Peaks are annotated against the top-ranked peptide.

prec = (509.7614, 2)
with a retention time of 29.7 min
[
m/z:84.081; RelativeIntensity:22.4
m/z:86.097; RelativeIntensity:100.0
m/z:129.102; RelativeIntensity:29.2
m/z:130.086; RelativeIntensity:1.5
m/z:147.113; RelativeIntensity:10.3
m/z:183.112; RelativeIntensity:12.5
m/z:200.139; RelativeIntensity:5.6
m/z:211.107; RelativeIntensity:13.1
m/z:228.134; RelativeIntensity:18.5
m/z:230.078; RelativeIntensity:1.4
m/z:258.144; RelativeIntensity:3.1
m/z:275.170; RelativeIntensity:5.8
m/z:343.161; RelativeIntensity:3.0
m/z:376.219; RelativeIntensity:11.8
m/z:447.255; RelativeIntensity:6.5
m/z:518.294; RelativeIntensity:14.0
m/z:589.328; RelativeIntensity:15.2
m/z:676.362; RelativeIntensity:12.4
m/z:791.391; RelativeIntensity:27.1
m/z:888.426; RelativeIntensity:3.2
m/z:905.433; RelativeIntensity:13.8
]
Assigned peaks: 84.081: K-NH3 immonium; 86.097: L/I immonium; 129.102: y1-H2O; 130.086: y1-NH3; 147.113: y1; 200.139: a2; 211.107: b2-NH3; 228.134: b2; 230.078: internal-ND; 258.144: y2-NH3; 275.170: y2; 343.161: b3; 376.219: y3; 447.255: y4; 518.294: y5; 589.328: y6; 676.362: y7; 791.391: y8; 905.433: y9
Rank 1: LNDSAAATQK
Estimated probability: 99%
Competing matches: none
Mods: none
Chemical formula: C41H71N13O17
Explained intensity: 95%
Cleavages seen: 9 of 9
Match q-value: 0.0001
From protein: Probable malate:quinone oxidoreductase 2 (mqo2, Q88NF9)
Position in protein: 477-486
Protein's organism: Pseudomonas putida
Precursor neutral mass: 1017.508 Da

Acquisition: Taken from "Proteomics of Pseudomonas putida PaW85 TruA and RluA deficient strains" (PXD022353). Sample from Pseudomonas putida KT2440. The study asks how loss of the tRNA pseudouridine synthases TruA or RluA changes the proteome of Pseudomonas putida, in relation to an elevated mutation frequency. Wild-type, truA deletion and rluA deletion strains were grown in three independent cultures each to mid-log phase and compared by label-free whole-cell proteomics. Enzyme used for proteolysis: trypsin. Source instrument: LTQ Orbitrap XL.